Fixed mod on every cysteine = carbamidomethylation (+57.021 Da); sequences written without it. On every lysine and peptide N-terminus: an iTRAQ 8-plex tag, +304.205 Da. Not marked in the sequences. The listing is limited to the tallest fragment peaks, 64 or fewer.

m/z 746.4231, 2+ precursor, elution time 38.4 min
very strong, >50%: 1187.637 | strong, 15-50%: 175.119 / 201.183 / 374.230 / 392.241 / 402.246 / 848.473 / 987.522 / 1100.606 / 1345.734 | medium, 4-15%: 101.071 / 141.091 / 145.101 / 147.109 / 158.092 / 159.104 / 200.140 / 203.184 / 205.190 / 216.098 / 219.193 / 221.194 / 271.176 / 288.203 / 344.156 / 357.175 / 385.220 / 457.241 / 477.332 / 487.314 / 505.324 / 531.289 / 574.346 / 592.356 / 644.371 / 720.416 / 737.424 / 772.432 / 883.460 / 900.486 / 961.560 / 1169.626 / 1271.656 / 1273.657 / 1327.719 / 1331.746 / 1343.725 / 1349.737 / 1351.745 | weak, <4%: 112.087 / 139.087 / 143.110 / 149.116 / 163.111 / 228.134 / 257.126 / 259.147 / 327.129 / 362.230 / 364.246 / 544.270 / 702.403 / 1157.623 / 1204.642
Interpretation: SLSQQIENIR
Confidence: firm
Modified residues: only the fixed ones
Measured neutral mass: 1490.832 Da
Order taken from the database: none
Peak annotations: {"imm(Q)": 101.071, "imm(R-NH3)": 112.087, "y1-NH3": 158.092, "y1": 175.119, "int NI-CO": 200.140, "int SQ": 216.098, "int NI": 228.134, "int QQ": 257.126, "y2-NH3": 271.176, "y2": 288.203, "int SQQ": 344.156, "int IEN": 357.175, "a1": 364.246, "y3-NH3": 385.220, "b1": 392.241, "y3": 402.246, "int LSQQ": 457.241, "a2": 477.332, "b2-H2O": 487.314, "b2": 505.324, "y4": 531.289, "b3-H2O": 574.346, "b3": 592.356, "y5": 644.371, "b4-H2O": 702.403, "b4": 720.416, "precursor-H2O(2+)": 737.424, "y6": 772.432, "b5": 848.473, "y7-NH3": 883.460, "y7": 900.486, "b6": 961.560, "y8": 987.522, "y9": 1100.606, "b8-NH3": 1187.637, "b8": 1204.642}

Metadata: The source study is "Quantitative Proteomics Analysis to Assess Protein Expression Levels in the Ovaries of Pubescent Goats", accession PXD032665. Biological source: Capra hircus. Sample details: strain: Anhui white goat; material: ovary; itraq mix: prepubertal and pubertal ovaries. Enzyme used for proteolysis: trypsin. Acquisition was done on Q Exactive HF.